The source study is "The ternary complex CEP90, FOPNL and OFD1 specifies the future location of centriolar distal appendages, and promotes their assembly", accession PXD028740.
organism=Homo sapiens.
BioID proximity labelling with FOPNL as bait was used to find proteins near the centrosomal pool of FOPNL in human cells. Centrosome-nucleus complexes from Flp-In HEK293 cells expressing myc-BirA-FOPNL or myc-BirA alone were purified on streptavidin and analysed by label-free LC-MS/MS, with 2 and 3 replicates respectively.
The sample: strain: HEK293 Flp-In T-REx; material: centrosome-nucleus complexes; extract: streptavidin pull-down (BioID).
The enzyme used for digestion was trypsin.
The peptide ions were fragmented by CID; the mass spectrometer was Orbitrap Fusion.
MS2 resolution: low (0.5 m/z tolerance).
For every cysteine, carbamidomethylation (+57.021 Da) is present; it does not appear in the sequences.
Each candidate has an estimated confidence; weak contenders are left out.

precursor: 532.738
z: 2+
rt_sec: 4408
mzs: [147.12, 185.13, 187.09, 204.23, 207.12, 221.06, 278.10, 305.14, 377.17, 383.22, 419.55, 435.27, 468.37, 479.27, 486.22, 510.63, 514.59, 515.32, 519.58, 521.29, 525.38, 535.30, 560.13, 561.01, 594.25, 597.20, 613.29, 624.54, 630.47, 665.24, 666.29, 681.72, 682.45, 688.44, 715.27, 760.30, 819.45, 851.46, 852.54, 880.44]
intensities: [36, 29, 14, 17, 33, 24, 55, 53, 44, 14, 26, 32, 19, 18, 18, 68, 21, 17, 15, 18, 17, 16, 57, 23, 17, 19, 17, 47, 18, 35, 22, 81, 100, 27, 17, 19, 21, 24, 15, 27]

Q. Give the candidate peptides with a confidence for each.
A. YNVYGYTGQ (prob. 0.99)

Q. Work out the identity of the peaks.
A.
- y(1), 147.12
- y(2)-NH3, 187.09
- y(2), 204.23
- b(2), 278.10
- y(3), 305.14
- b(3), 377.17
- b(5), 597.20
- b(6), 760.30

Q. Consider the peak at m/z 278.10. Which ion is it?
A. That's b(2) at m/z 278.10, in other words the first 2 residues (YN), charge 1+.

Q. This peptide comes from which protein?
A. Serine/threonine-protein kinase PRP4 homolog (PRP4K, Q13523), residues 687 to 695.

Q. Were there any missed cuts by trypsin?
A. It has none.

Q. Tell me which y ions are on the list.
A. y1, y2 and y3.